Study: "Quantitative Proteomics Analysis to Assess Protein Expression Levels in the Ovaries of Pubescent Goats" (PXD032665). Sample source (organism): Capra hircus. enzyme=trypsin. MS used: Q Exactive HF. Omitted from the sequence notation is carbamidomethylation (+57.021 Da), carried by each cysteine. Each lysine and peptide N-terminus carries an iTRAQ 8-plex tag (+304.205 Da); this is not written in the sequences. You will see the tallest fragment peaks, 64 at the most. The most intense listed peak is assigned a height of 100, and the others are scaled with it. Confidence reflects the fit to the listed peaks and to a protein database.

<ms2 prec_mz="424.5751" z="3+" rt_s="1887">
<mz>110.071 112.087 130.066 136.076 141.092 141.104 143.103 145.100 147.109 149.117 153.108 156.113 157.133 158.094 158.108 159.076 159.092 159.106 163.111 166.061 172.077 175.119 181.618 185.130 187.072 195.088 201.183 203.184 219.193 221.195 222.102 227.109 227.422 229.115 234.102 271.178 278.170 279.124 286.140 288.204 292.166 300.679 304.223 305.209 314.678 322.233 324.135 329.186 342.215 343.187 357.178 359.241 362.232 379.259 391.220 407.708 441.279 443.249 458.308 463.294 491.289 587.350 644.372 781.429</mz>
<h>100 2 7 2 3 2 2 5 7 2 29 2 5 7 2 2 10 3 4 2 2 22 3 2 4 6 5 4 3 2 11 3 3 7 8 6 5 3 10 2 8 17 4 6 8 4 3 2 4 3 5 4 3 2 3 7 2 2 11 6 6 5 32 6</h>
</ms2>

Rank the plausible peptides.
WHGEVAIR [99%]

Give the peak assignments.
imm H 110.07, y6 644.37, y1 175.12, y4 458.31, imm W 159.09, internal GEV 286.14, b2++ 314.68, b4++ 407.71, y1-NH3 158.09, b1 491.29, a1 463.29, y7 781.43, y2-NH3 271.18, internal HG 195.09, internal GEVA 357.18, y5 587.35, internal AI-CO 157.13, y3-NH3 342.22, y3 359.24, internal GE 187.07, y7++ 391.22, b3++ 343.19, internal GE-CO 159.08, internal AI 185.13, y2 288.20, imm R-NH3 112.09, y4-NH3 441.28

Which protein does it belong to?
non-specific serine/threonine protein kinase (KSR2, A0A452FV96), residues 677 to 684 (shared; other genes: 2).